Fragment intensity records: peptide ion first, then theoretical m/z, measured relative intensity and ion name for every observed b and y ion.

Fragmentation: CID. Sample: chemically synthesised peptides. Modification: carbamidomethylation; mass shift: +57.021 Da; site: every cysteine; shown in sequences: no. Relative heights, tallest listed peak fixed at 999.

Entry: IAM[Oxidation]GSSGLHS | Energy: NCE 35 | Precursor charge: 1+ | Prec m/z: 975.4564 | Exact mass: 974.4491
Peak m/z|Relative|annotation
356.193|10|y3
413.214|20|y4
500.246|20|y5
587.278|50|y6
620.271|40|b7
644.300|160|y7
733.355|140|b8
791.335|170|y8
862.372|50|y9
870.414|999|b9

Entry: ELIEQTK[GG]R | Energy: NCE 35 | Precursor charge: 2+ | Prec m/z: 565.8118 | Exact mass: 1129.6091
Peak m/z|Relative|annotation
175.119|80|y1
243.134|440|b2
323.685|10|y4++
356.218|120|b3
388.206|130|y5++
417.257|260|y2
444.749|819|y6++
485.261|100|b4
501.291|110|y7++
518.305|569|y3
613.319|80|b5
646.363|639|y4
714.367|40|b6
775.406|999|y5
888.490|340|y6
956.505|110|b7

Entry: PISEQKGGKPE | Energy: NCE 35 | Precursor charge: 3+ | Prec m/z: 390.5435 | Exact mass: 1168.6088
Peak m/z|Relative|annotation
211.144|70|b2
244.129|20|y5++
245.113|70|y2
298.176|20|b3
308.177|20|y6++
342.190|30|b6++
370.701|40|b7++
372.206|160|y7++
373.208|120|y3
399.211|20|b8++
427.219|130|b4
430.230|30|y4
436.727|40|y8++
463.259|40|b9++
480.243|999|y9++
487.251|230|y5
536.785|240|y10++
555.277|30|b5
615.346|30|y6

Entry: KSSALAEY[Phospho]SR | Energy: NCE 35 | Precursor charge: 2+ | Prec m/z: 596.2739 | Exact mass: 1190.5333
Peak m/z|Relative|annotation
175.119|10|y1
216.134|80|b2
262.151|40|y2
303.166|20|b3
374.203|60|b4
445.194|10|y7++
487.287|250|b5
488.710|10|y8++
505.181|280|y3
532.226|20|y9++
558.325|140|b6
634.223|290|y4
687.367|140|b7
705.260|999|y5
818.344|440|y6
889.382|210|y7
930.397|40|b8
976.414|480|y8
1017.429|30|b9
1063.446|679|y9

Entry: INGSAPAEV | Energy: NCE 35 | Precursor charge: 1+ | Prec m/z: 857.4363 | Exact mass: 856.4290
Peak m/z|Relative|annotation
415.219|999|y4
443.225|30|b5
486.256|110|y5
573.288|20|y6
611.315|90|b7
630.309|100|y7
740.357|360|b8
744.352|20|y8

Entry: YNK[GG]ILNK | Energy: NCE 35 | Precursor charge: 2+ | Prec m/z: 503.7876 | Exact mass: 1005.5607
Peak m/z|Relative|annotation
147.113|70|y1
244.166|140|y4++
261.156|649|y2
278.114|200|b2
317.171|20|b4++
365.235|100|y5++
374.240|749|y3
422.256|170|y6++
430.735|80|b6++
487.324|999|y4
520.251|280|b3
633.336|619|b4
729.462|739|y5
746.420|739|b5
843.505|160|y6
860.462|280|b6

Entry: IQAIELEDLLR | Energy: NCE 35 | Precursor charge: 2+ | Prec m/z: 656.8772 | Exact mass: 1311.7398
Peak m/z|Relative|annotation
242.150|240|b2
288.203|50|y2
313.187|270|b3
401.287|50|y3
426.271|130|b4
516.314|140|y4
536.306|10|y9++
555.314|100|b5
600.335|70|y10++
645.357|220|y5
668.398|40|b6
758.441|270|y6
797.440|60|b7
887.483|609|y7
912.467|40|b8
1000.567|340|y8
1025.551|60|b9
1071.604|999|y9
1138.635|60|b10

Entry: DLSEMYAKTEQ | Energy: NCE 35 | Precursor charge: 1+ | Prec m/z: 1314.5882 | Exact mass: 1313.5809
Peak m/z|Relative|annotation
445.193|20|b4
505.262|200|y4
576.233|240|b5
739.297|310|b6
810.334|380|b7
870.403|150|y7
938.429|100|b8
999.445|50|y8
1039.476|849|b9
1086.477|110|y9
1168.519|999|b10
1199.561|290|y10